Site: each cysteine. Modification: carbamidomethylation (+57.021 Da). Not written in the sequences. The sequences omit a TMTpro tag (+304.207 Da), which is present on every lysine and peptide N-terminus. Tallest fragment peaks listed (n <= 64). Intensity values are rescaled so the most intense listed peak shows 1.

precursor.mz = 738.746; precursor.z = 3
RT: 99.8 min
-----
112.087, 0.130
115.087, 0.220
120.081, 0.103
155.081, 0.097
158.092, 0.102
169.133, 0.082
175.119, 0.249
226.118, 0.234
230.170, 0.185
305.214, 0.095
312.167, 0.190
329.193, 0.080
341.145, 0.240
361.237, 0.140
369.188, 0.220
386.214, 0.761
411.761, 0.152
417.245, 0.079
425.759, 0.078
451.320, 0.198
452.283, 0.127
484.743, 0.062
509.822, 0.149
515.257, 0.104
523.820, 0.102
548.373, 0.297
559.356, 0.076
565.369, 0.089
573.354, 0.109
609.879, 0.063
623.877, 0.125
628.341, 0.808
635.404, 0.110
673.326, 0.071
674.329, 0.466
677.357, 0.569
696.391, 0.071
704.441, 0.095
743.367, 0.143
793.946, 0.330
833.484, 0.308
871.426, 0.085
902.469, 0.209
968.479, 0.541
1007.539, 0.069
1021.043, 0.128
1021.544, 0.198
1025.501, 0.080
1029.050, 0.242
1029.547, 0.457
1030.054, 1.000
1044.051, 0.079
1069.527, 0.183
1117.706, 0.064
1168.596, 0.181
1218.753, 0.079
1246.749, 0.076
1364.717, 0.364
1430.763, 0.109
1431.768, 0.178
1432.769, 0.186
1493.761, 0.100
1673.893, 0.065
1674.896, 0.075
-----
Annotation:
112.09 → imm R-NH3
120.08 → imm F
155.08 → int GP
158.09 → y_1-NH3
175.12 → y_1
226.12 → int PQ
305.21 → whole tag
312.17 → y_3-NH3
329.19 → y_3
341.15 → int PQD
361.24 → b_3++
369.19 → y_4-NH3
386.21 → y_4
417.25 → b_4-NH3++
425.76 → b_4++
452.28 → b_1
484.74 → y_9++
515.26 → y_5
523.82 → b_6++
565.37 → b_2
573.35 → b_7++
623.88 → b_8++
628.34 → y_6
704.44 → b_3-NH3
743.37 → y_7
793.95 → b_11++
833.48 → b_4-NH3
871.43 → y_8
968.48 → y_9
1069.53 → y_10
1168.60 → y_11
1218.75 → a_8
1246.75 → b_8
1364.72 → y_13
1493.76 → y_14
ID: FLREPVVTPQDLEGPGR 99%
Elemental formula: C93[13C]7H161N25[15N]2O29
Calculated monoisotopic mass: 2213.2129 Da
Intensity explained: 54%
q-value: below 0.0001
Source protein: Microtubule-associated protein 1S (MAP1S, Q66K74)
Measured neutral mass: 2213.216 Da

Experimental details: Species of origin: Homo sapiens. The enzyme used for digestion was trypsin. The instrument was Orbitrap Exploris 480, and the fragmentation method was HCD.